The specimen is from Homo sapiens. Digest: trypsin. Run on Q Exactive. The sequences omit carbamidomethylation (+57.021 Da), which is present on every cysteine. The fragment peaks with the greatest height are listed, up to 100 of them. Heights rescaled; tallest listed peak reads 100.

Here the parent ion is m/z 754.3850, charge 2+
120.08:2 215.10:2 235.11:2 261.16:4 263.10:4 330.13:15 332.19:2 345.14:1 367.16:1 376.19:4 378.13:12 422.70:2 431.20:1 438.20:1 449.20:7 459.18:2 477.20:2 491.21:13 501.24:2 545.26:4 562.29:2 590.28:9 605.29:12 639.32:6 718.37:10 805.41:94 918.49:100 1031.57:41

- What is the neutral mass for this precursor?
  1506.755 Da, which is the difference m/z − 1.00728 multiplied by 2.

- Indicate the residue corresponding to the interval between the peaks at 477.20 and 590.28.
  The match is leucine or isoleucine (L/I): gap 113.08, residue mass 113.08.

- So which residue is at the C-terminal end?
  The residue is lysine (K).

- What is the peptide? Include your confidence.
  VDDFLISLDGTANK [confident, 99%]

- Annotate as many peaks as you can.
  - imm(F), 120.08
- b2, 215.10
- internal DF-CO, 235.11
- y2, 261.16
- internal DF, 263.10
- b3, 330.13
- y3, 332.19
- internal DGTA, 345.14
- internal DFL, 376.19
- internal DDF, 378.13
- a4, 449.20
- b4-H2O, 459.18
- b4, 477.20
- a5, 562.29
- b5, 590.28
- y6, 605.29
- y7, 718.37
- y8, 805.41
- y9, 918.49
- y10, 1031.57

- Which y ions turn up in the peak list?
  y2, y3, y6, y7, y8, y9 and y10.

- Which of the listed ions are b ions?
  b2, b3, b4 and b5.

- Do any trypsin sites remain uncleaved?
  No site was missed.